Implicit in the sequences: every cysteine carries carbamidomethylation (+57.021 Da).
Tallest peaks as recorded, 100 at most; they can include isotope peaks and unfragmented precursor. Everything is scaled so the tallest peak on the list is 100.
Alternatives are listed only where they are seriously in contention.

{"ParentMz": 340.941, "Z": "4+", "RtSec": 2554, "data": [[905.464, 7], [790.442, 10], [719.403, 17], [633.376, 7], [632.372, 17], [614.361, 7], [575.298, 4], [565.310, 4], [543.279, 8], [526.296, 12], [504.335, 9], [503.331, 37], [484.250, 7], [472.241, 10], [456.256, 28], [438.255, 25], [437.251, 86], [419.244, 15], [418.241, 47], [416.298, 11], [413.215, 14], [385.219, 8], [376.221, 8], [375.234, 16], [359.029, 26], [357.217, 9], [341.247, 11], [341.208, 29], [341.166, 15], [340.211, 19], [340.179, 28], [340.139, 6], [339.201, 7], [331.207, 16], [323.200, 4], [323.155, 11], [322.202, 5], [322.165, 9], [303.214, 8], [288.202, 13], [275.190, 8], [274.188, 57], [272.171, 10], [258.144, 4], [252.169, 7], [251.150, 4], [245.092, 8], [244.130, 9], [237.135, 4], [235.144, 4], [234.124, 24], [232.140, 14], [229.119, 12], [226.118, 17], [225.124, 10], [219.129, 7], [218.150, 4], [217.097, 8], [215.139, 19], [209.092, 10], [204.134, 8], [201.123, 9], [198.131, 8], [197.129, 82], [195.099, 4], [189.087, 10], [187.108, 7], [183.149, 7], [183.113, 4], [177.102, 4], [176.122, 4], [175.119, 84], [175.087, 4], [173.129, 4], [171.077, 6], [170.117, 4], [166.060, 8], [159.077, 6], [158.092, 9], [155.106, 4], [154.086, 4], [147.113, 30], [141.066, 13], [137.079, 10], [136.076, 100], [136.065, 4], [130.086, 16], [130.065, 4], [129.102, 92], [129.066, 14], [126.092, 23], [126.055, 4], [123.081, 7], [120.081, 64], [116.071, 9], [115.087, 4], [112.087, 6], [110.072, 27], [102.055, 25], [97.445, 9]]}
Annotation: 147.113 = y1 +K, 303.214 = y2 +R, 416.298 = y3 +L, 503.331 = y4 +S, 252.169 = y4++, 632.372 = y5 +E, 719.403 = y6 +S, 790.442 = y7 +A, 905.464 = y8 +D, 129.102 = y1-H2O, 130.086 = y1-NH3, 614.361 = y5-H2O, 565.310 = y10-NH3++, 187.108 = a2, 102.055 = immonium E, 112.087 = immonium R-NH3, 504.335 = y4 M+1, 633.376 = y5 M+1
Proposed peptide: VDKLDASESLRK
P(correct): 90%
Formula: C57H101N17O21 | Share of listed intensity explained: 20% | Cleavages seen: 8 of 11 | Measured neutral mass: 1359.735 Da | Order taken from the database: V1-L4

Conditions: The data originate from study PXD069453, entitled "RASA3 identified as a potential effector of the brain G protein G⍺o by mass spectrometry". The sample derives from Mus musculus. Digestion enzyme: trypsin. The peptide ions were fragmented by HCD; the mass spectrometer was Q Exactive Plus.